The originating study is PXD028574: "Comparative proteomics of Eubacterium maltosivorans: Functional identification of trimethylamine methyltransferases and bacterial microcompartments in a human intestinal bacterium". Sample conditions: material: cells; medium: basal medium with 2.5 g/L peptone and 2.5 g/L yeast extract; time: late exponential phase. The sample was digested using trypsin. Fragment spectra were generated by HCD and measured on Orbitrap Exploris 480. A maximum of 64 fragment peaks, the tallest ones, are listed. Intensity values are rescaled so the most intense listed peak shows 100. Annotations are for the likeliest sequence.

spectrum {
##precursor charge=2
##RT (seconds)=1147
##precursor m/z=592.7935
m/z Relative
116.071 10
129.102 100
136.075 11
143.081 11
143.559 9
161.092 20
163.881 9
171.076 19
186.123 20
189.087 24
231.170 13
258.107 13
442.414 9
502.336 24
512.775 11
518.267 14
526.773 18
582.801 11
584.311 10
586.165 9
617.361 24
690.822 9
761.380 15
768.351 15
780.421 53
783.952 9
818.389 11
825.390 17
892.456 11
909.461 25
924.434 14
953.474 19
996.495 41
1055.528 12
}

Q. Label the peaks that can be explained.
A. 780.421 = y(6), 996.495 = y(8), 909.461 = y(7), 502.336 = y(4), 617.361 = y(5), 189.087 = b(2), 161.092 = a(2), 171.076 = b(2)-H2O, 258.107 = b(3)-H2O, 136.075 = immonium Y

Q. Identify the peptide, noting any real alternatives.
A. STSEYDLITR
Match confidence: 99%
Not ruled out: none

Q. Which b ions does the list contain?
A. b2.